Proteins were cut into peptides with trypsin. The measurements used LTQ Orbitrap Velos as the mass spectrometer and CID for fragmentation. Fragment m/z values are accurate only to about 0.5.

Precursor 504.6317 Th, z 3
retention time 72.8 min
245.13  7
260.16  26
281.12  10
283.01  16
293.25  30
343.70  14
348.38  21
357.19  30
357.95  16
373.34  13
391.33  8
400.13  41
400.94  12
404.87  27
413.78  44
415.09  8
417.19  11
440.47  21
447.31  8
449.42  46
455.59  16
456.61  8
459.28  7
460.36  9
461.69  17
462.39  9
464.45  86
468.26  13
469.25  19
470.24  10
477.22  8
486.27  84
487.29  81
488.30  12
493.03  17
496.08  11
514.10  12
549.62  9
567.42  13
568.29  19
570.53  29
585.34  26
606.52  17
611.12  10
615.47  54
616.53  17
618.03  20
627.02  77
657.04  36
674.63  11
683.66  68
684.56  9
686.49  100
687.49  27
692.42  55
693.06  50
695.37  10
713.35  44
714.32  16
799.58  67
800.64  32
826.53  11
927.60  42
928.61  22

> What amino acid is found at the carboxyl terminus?
Lysine [K].

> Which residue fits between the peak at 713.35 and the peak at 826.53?
A difference of 113.18 is observed; it matches leucine or isoleucine (L/I), residue mass 113.08.

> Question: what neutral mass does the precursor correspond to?
That works out to 1510.873 Da: (m/z − 1.00728) × 3.

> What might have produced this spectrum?
GAATNAVQIAELLIK (0.99)

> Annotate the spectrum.
260.16 -> y2; 293.25 -> b7 2+; 348.38 -> b8-H2O 2+; 357.19 -> b8 2+; 373.34 -> y3; 391.33 -> y7-H2O 2+; 400.13 -> y7 2+; 404.87 -> b9-H2O 2+; 413.78 -> b9 2+; 415.09 -> b5; 440.47 -> b10-H2O 2+; 449.42 -> b10 2+; 464.45 -> y8 2+; 468.26 -> b6-H2O; 469.25 -> b6-NH3; 486.27 -> b6; 514.10 -> y9 2+ or b11 2+; 549.62 -> y10 2+; 570.53 -> b12 2+; 585.34 -> b7; 606.52 -> y11 2+; 615.47 -> y5; 616.53 -> y5 isotope; 618.03 -> b13-H2O 2+; 627.02 -> b13 2+; 657.04 -> y12 2+; 683.66 -> b14 2+; 686.49 -> y6; 687.49 -> y6 isotope; 692.42 -> y13 2+; 695.37 -> b8-H2O; 713.35 -> b8; 714.32 -> b8 isotope; 799.58 -> y7; 800.64 -> y7 isotope; 826.53 -> b9; 927.60 -> y8; 928.61 -> y8 isotope

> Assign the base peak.
For m/z 686.49, the assignment is y6: the last 6 residues (AELLIK), charge 1+.